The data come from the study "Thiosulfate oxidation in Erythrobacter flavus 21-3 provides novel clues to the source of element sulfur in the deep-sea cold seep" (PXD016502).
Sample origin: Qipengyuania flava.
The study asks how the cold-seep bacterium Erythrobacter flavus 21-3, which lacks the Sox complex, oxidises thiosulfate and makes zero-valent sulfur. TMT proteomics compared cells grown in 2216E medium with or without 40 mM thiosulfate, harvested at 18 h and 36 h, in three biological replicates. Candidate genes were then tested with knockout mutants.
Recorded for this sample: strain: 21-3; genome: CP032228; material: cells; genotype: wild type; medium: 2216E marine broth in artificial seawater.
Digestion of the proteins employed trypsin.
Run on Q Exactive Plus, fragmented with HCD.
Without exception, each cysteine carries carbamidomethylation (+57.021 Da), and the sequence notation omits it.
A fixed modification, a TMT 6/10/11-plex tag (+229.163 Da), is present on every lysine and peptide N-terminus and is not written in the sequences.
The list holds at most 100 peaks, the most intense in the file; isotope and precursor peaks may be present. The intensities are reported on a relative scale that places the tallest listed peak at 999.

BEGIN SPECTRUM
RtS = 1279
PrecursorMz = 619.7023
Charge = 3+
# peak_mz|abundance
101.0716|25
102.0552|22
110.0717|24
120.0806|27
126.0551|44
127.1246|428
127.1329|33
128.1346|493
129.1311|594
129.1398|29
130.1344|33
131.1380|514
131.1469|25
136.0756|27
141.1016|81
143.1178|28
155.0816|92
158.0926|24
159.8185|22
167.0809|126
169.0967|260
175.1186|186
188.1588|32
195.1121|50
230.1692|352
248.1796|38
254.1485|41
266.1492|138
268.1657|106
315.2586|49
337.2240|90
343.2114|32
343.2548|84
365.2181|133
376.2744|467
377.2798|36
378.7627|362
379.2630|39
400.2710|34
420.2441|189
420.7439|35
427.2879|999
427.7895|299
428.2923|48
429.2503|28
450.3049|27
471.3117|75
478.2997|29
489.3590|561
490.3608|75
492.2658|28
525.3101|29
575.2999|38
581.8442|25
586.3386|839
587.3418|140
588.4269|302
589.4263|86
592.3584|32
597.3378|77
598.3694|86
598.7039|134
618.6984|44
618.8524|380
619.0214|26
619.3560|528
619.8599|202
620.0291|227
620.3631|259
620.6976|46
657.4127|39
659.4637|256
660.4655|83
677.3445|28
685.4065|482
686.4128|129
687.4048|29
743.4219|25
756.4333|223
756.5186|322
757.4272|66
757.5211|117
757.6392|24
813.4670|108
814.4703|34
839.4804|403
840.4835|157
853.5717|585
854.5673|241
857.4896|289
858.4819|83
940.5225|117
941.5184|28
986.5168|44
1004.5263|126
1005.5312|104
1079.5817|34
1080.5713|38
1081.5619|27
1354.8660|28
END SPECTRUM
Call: IGADVATM(+15.99)PPAVIK
Confidence: firm, 99%
Runners-up: none
Modifications: oxidation on M8 | Elemental formula: C78[13C]8H147N17[15N]2O23S | Precursor mass error: +0.2 ppm | Intensity explained: 75% | Backbone bonds with an ion: 12 of 13 | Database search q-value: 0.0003
Assignments: y6(2+) (427.2879), b4 (586.3386), reporter ion (129.1311), y6 (853.5717), y2 (489.3590), reporter ion (131.1380), reporter ion (128.1346), b5 (685.4065), y1 (376.2744), reporter ion (127.1246), b7-H2O (839.4804), y5(2+) (378.7627), whole tag (230.1692), y5 (756.5186), y3 (588.4269), y6(2+) iso1 (427.7895), b7 (857.4896), internal PA (169.0967), y4 (659.4637), y6 iso1 (854.5673), b7-H2O iso1 (840.4835), b4 iso1 (587.3418), internal PPA (266.1492), prec-CH4SO(3+) iso1 (598.7039), internal PPAV (365.2181), b5 iso1 (686.4128), b8 (1004.5263), y5 iso1 (757.5211), b8-CH4SO (940.5225), internal PAV (268.1657), b8 iso1 (1005.5312), prec-CH4SO(3+) (598.3694), y3 iso1 (589.4263), b1 (343.2548), y4 iso1 (660.4655), internal PA-CO (141.1016), b3 (471.3117), y2 iso1 (490.3608), internal PP (195.1121), a1 (315.2586), y6(2+) iso2 (428.2923), b8-H2O (986.5168), y5(2+) iso1 (379.2630), a5 (657.4127), y1 iso1 (377.2798), b2 (400.2710), reporter ion (130.1344), reporter ion (127.1329), internal PPAVI (478.2997), reporter ion (129.1398), b8-CH4SO iso1 (941.5184), reporter ion (131.1469)